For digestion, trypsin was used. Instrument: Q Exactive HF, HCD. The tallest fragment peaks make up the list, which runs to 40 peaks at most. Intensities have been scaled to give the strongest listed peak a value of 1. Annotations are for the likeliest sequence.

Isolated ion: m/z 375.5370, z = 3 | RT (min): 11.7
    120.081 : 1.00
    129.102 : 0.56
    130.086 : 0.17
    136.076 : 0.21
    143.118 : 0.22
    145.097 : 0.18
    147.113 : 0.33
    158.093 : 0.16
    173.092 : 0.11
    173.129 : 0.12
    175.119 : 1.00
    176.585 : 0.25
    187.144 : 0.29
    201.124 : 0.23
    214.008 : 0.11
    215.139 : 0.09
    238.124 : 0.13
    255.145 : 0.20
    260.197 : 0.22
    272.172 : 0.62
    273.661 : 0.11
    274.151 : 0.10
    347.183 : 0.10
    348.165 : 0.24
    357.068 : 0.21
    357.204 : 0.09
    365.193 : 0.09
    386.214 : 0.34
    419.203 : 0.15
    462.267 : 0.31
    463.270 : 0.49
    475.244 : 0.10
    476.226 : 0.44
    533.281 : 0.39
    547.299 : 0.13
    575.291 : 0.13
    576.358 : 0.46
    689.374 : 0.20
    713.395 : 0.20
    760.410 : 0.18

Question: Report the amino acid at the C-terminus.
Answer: Residue: arginine (R).

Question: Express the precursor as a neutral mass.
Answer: Taking the proton mass 1.00728 off the m/z and then multiplying by 3 gives 1123.589 Da.

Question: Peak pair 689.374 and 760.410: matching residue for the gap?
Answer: The spacing comes out at 71.036. That corresponds to alanine (A), residue mass 71.037.

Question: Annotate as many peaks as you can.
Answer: {"175.119": "y1 +R", "272.172": "y2 +P", "386.214": "y3 +N", "533.281": "y4 +F", "689.374": "y6 +GV", "760.410": "y7 +A", "365.193": "b3 +QVH", "158.093": "y1-NH3", "255.145": "y2-NH3", "347.183": "b3-H2O", "348.165": "b3-NH3", "419.203": "b4-NH3", "475.244": "b5-H2O", "476.226": "b5-NH3", "238.124": "b5-H2O(2+)", "575.291": "b6-NH3", "120.081": "imm(F)"}

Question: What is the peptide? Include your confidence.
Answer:
  QVHAGVFNPR (confidence 0.99)